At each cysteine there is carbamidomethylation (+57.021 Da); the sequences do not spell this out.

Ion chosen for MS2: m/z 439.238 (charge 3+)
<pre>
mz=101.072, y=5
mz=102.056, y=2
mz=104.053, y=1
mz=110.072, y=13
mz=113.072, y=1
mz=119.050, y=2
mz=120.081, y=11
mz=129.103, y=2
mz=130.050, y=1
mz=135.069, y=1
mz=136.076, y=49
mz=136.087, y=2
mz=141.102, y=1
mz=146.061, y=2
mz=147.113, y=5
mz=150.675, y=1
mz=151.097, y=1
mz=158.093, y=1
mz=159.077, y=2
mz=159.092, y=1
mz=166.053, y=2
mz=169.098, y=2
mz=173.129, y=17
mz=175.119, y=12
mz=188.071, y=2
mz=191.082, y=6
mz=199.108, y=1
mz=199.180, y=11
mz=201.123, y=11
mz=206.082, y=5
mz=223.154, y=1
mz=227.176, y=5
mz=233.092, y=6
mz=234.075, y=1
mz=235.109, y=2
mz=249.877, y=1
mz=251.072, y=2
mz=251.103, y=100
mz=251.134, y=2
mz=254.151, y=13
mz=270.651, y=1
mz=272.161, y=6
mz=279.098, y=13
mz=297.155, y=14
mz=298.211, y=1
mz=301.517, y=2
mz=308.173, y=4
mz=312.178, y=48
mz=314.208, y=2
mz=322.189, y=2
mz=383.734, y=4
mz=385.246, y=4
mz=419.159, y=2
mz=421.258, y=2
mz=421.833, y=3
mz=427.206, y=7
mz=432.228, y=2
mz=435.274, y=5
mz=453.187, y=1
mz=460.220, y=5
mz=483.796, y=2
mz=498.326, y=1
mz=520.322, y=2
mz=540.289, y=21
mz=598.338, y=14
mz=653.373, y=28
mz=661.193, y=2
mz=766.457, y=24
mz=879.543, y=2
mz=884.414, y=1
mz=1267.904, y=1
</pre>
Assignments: imm H (110.072); imm Y (136.076); y1-NH3 (158.093); AS internal (159.077); SI-CO internal (173.129); y1 (175.119); IL-CO internal (199.180); SI internal (201.123); IL internal (227.176); YA internal (235.109); a2 (251.103); ASI-H2O internal (254.151); y4++ (270.651); ASI internal (272.161); b2 (279.098); y2 (312.178); SIL internal (314.208); y6++ (383.734); ASIL internal (385.246); b4-H2O (419.159); y3 (427.206); y8++ (483.796); y4 (540.289); y5 (653.373); y6 (766.457); y7 (879.543)
Best hit: DYASILLLDHR (almost certain)
Modifications: none; Chemical formula: C59H94N16O18; Matched intensity: 75%; Source protein: ATP-dependent DNA helicase DDX11 (DDX11, A0A8V0YLC1); Position in protein: 860-870; Measured neutral mass: 1314.692 Da; Stretches of unproven order: D1-Y2

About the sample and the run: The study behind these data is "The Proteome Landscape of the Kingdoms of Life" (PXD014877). Sample conditions: organism: Gallus gallus; fraction: high-pH fraction 7. Enzyme used for proteolysis: trypsin. For these measurements the instrument was Q Exactive and fragmentation was done by HCD.